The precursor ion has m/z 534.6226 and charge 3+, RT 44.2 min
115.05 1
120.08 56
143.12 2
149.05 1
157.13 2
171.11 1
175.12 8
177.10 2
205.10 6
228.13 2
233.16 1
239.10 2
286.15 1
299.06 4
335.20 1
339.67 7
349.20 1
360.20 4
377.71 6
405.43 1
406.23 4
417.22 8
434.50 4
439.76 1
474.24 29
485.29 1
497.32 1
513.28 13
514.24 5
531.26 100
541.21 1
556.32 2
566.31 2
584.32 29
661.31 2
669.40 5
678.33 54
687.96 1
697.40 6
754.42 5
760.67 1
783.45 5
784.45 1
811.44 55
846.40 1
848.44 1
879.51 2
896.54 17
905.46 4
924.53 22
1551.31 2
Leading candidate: RGLGEALGGLFGGGGQR
Posterior probability: 0.99
Mods: none
Calculated mass: 1600.8434 Da
Mass error: +1.6 ppm
Share of listed intensity explained: 94%
Bond coverage: 11 of 16
Source protein: Calpain small subunit 2 (CAPNS2, Q96L46)
Position in protein: 13-29
Organism: Homo sapiens
Observed mass: 1600.846 Da
Order not shown by the fragments: R1-E5, G15-Q16
Annotation: 115.05 (internal-GG), 120.08 (imm. F), 143.12 (internal-GL-CO), 171.11 (internal-GL), 175.12 (y1), 177.10 (internal-FG-CO), 205.10 (internal-FG), 228.13 (internal-GLG), 286.15 (y2-NH3), 339.67 (y7^2), 349.20 (b7^2), 360.20 (y3), 377.71 (b8^2), 406.23 (b9^2), 417.22 (y4), 474.24 (y5), 485.29 (a5), 513.28 (b5), 514.24 (y6-NH3), 531.26 (y6), 556.32 (a6), 566.31 (b6-H2O), 584.32 (b6), 661.31 (y7-NH3), 669.40 (a7), 678.33 (y7), 697.40 (b7), 754.42 (b8), 783.45 (a9), 811.44 (b9), 848.44 (y9), 896.54 (a10), 905.46 (y10), 924.53 (b10)

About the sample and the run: The sample was obtained from Homo sapiens. Peptide fragmentation: HCD.